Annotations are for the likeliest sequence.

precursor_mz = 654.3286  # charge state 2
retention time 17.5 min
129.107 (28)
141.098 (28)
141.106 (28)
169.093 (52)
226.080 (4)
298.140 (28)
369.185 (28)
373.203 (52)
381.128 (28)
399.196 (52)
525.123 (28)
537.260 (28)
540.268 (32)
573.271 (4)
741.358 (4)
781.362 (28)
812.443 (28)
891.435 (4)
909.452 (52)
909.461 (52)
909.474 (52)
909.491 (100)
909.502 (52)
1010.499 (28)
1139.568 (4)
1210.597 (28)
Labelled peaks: 373.203 y3, 573.271 y5, 741.358 y7, 812.443 y8, 909.461 y9, 1010.499 y10, 1139.568 y11, 1210.597 y12, 169.093 b2, 298.140 b3, 399.196 b4, 891.435 y9-H2O, 141.106 a2, 537.260 internal-PAPAAE
Ranked matches:
#1 PAETPAPAAEPEK (confidence 99%)
Modified residues: none | Theoretical neutral mass: 1306.6405 Da | Precursor error: +1.6 ppm | Backbone bonds with an ion: 8 of 12 | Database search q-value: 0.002 | Source protein: Salt stress root protein RS1 (QYE76_051595, A0AAD8SS65) | Species: Lolium multiflorum | Stretches of unproven order: P7-A8, A9-E10, P11-K13

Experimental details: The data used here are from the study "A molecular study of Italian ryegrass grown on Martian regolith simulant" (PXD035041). The sample was prepared from Lolium multiflorum. Sample conditions: material: root. Protease used: trypsin. Acquired on TripleTOF 6600.